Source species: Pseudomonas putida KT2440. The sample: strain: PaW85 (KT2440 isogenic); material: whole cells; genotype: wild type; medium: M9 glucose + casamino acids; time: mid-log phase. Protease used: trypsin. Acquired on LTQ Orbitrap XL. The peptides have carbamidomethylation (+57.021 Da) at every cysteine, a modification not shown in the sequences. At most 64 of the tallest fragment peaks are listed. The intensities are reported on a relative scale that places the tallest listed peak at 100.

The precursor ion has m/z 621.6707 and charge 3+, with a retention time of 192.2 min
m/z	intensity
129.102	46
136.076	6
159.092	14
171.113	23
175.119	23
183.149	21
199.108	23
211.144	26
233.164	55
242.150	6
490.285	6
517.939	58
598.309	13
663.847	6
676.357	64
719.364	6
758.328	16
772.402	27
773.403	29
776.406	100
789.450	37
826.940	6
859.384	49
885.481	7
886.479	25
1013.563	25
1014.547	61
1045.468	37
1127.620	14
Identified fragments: 175.119 -> y1 +R; 490.285 -> y4 +LMA; 676.357 -> y5 +W; 789.450 -> y6 +L; 663.847 -> y11++; 776.406 -> y13++ +PQ; 517.939 -> y13+++; 826.940 -> y14++ +T; 211.144 -> b2 +LP; 719.364 -> y12-NH3++; 183.149 -> a2; 159.092 -> immonium W
Candidates, best first:
1. LPTPQGTELHLWLMAR, probable
Modified residues: none | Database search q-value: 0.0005 | Protein: cyclic-guanylate-specific phosphodiesterase (PP_0672, Q88Q26) | Position in protein: 399-414 | Protein's organism: Pseudomonas putida | Precursor neutral mass: 1861.990 Da | Order not fixed by the main ion series: L1-P2, P4-Q5, G6-H10, L13-A15